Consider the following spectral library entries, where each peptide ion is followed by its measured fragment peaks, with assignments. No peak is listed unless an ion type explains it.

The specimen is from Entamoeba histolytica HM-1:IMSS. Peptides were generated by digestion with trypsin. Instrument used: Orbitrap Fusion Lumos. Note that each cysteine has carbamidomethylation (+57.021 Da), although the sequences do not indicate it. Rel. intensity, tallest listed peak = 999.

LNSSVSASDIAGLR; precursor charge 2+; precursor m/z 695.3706
- 159.113;21 [int. SV-CO]
- 174.087;17 [int. NS-CO]
- 175.119;87 [y1]
- 187.108;35 [int. SV]
- 200.139;61 [a2]
- 202.082;69 [int. NS]
- 211.108;105 [b2-NH3]
- 228.134;305 [b2]
- 297.156;52 [b3-H2O]
- 298.139;23 [b3-NH3]
- 315.166;73 [b3]
- 345.224;51 [y3]
- 357.176;35 [int. DIAG]
- 384.188;84 [b4-H2O]
- 385.168;16 [b4-NH3]
- 402.197;20 [b4]
- 416.262;59 [y4]
- 483.256;31 [b5-H2O]
- 529.345;155 [y5]
- 644.373;67 [y6]
- 731.404;226 [y7]
- 802.441;263 [y8]
- 871.462;36 [y9-H2O]
- 889.472;999 [y9]
- 988.541;298 [y10]
- 1075.573;213 [y11]
- 1144.595;27 [y12-H2O]
- 1162.605;370 [y12]
- 1276.649;52 [y13]
Assignment confidence: confident

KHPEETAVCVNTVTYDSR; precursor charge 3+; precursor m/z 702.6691
- 173.129;70 [int. TV-CO]
- 175.119;344 [y1]
- 198.088;55 [int. NT-H2O]
- 199.108;42 [int. PE-CO]
- 201.124;43 [int. TV]
- 216.098;87 [int. NT]
- 227.103;75 [int. PE]
- 232.112;211 [int. VC-CO]
- 245.124;43 [y2-NH3]
- 260.106;176 [int. VC]
- 262.151;845 [y2]
- 266.161;239 [b2]
- 356.145;121 [int. PEE]
- 374.149;62 [int. CVN]
- 377.177;89 [y3]
- 388.191;46 [b7-H2O(2+)]
- 397.196;135 [b7(2+)]
- 446.731;119 [b8(2+)]
- 457.192;75 [int. PEET]
- 469.224;42 [y8-H2O(2+)]
- 526.745;217 [b9(2+)]
- 528.228;108 [int. PEETA]
- 540.241;199 [y4]
- 576.281;73 [b10(2+)]
- 621.300;54 [b5]
- 627.297;112 [int. PEETAV]
- 633.297;41 [b11(2+)]
- 641.288;999 [y5]
- 674.818;88 [b12-H2O(2+)]
- 683.825;55 [b12(2+)]
- 722.346;84 [b6]
- 740.357;590 [y6]
- 775.371;85 [b7-H2O]
- 793.383;355 [b7]
- 841.404;433 [y7]
- 864.457;46 [a8]
- 874.441;94 [b8-H2O]
- 892.452;480 [b8]
- 937.436;176 [y8-H2O]
- 938.424;289 [y8-NH3]
- 955.447;780 [y8]
- 1036.506;62 [y9-H2O]
- 1037.491;126 [y9-NH3]
- 1052.481;288 [b9]
- 1054.512;281 [y9]
- 1151.550;137 [b10]
- 1196.534;64 [y10-H2O]
- 1197.523;138 [y10-NH3]
- 1214.545;202 [y10]
- 1265.598;44 [b11]
Assignment confidence: confident

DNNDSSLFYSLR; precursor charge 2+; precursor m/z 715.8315
- 173.129;40 [int. SL-CO]
- 175.119;285 [y1]
- 201.123;56 [int. SL]
- 202.082;118 [a2]
- 212.067;169 [b2-H2O]
- 213.051;151 [b2-NH3]
- 229.093;42 [int. NN]
- 230.077;530 [b2]
- 271.177;33 [y2-NH3]
- 288.203;95 [y2]
- 326.109;34 [b3-H2O]
- 327.093;160 [b3-NH3]
- 344.120;69 [b3]
- 358.208;61 [y3-NH3]
- 375.235;401 [y3]
- 441.138;33 [b4-H2O]
- 442.121;89 [b4-NH3]
- 459.147;94 [b4]
- 521.271;37 [y4-NH3]
- 528.169;29 [b5-H2O]
- 529.152;43 [b5-NH3]
- 538.298;654 [y4]
- 685.366;999 [y5]
- 798.450;556 [y6]
- 885.482;676 [y7]
- 954.505;33 [y8-H2O]
- 972.514;825 [y8]
- 1069.528;58 [y9-H2O]
- 1087.541;452 [y9]
- 1183.571;35 [y10-H2O]
- 1184.565;82 [y10-NH3]
- 1201.585;311 [y10]
Assignment confidence: confident

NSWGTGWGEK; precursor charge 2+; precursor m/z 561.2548
- 129.102;222 [y1-H2O]
- 130.086;91 [y1-NH3]
- 147.113;176 [y1]
- 159.092;712 [imm(W)]
- 174.087;348 [a2]
- 184.071;38 [b2-H2O]
- 185.056;31 [b2-NH3]
- 202.082;233 [b2]
- 244.108;41 [int. WG]
- 246.124;113 [int. SW-CO]
- 258.145;36 [y2-H2O]
- 274.119;60 [int. SW]
- 276.155;45 [y2]
- 333.177;213 [y3]
- 370.151;70 [b3-H2O]
- 371.133;30 [b3-NH3]
- 388.161;106 [b3]
- 402.178;33 [int. WGTG]
- 452.204;35 [y8-NH3(2+)]
- 519.256;95 [y4]
- 576.277;184 [y5]
- 677.325;163 [y6]
- 716.336;120 [y7-H2O]
- 734.346;999 [y7]
- 902.414;40 [y8-H2O]
- 903.403;50 [y8-NH3]
- 920.425;412 [y8]
- 1007.456;68 [y9]
Assignment confidence: confident

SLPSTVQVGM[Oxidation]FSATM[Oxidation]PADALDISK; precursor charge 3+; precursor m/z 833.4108
- 173.128;406 [a2]
- 183.113;36 [b2-H2O]
- 185.092;113 [int. PS]
- 201.123;169 [b2]
- 205.064;76 [int. GM[Oxidation]]
- 228.134;51 [int. VQ]
- 234.145;182 [y2]
- 249.090;62 [int. TM[Oxidation]]
- 268.129;165 [int. PST-H2O]
- 284.124;87 [int. PAD]
- 286.140;100 [int. PST]
- 347.229;75 [y3]
- 355.162;62 [int. PADA]
- 357.215;45 [a4]
- 367.199;94 [b4-H2O]
- 385.209;86 [b4]
- 415.182;45 [int. DALD]
- 462.256;133 [y4]
- 465.250;215 [y9(2+)]
- 468.245;98 [b5-H2O]
- 513.266;165 [int. PSTVQ]
- 538.770;51 [y10(2+)]
- 567.315;79 [b6-H2O]
- 575.339;57 [y5]
- 583.272;227 [int. PADALD]
- 612.336;248 [int. PSTVQV]
- 646.375;128 [y6]
- 696.360;68 [b7-NH3]
- 713.384;35 [b7]
- 761.405;137 [y7]
- 812.454;40 [b8]
- 911.486;53 [y9-H2O]
- 929.493;999 [y9]
- 1012.531;44 [y10-CH4SO]
- 1076.531;124 [y10]
- 1113.583;64 [y11-CH4SO]
- 1177.574;112 [y11]
- 1248.612;62 [y12]
- 1335.654;48 [y13]
Assignment confidence: confident